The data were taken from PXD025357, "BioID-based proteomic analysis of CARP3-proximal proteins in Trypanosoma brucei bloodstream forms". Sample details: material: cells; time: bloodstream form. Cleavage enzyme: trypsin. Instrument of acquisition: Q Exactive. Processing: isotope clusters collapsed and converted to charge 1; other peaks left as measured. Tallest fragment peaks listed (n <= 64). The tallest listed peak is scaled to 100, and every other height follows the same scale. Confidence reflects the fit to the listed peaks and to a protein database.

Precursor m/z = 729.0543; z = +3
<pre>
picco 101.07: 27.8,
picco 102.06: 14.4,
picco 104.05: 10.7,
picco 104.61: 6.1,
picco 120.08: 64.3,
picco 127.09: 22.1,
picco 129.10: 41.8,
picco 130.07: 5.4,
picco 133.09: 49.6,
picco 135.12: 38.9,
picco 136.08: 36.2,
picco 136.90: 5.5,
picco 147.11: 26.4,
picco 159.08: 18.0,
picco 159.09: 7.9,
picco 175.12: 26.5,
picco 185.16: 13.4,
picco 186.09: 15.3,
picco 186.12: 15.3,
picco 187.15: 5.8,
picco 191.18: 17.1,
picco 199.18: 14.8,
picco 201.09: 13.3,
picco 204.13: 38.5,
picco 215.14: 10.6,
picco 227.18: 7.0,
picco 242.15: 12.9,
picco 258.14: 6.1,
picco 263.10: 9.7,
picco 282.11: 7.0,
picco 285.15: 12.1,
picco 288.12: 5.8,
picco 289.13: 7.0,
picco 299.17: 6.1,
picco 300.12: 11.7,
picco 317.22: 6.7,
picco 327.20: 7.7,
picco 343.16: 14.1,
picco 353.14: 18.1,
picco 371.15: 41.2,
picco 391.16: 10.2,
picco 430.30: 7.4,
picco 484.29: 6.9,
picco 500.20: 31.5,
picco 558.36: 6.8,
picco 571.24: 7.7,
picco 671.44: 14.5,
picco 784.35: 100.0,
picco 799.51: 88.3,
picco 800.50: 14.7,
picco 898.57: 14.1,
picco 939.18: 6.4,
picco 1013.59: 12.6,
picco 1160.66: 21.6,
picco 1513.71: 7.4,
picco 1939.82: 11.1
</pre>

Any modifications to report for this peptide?
Yes, the peptide carries cyclisation to pyroglutamate on the N-terminus.

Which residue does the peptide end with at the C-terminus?
K (lysine).

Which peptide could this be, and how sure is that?
  (pyro)-QTSAEANVLQFDVGAIQLLGK (high)

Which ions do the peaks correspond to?
| m/z | ion |
|---|---|
| 101.07 | imm Q |
| 102.06 | imm E |
| 120.08 | imm F |
| 129.10 | y1-H2O |
| 147.11 | y1 |
| 159.08 | internal-SA |
| 186.09 | internal-AN |
| 186.12 | y2-H2O |
| 199.18 | internal-LL-CO |
| 201.09 | internal-AE |
| 204.13 | y2 |
| 227.18 | internal-LL |
| 242.15 | internal-LQ |
| 263.10 | internal-FD |
| 282.11 | b3-H2O |
| 285.15 | internal-ANV |
| 288.12 | internal-SAE |
| 300.12 | b3 |
| 317.22 | y3 |
| 327.20 | internal-NVL |
| 343.16 | a4 |
| 353.14 | b4-H2O |
| 371.15 | b4 |
| 391.16 | internal-QFD |
| 430.30 | y4 |
| 500.20 | b5 |
| 558.36 | y5 |
| 571.24 | b6 |
| 671.44 | y6 |
| 784.35 | b8 |
| 799.51 | y8 |
| 898.57 | y9 |
| 1013.59 | y10 |
| 1160.66 | y11 |

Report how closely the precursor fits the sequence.
Referenced to the computed m/z of 729.0548, the error is -0.7 ppm.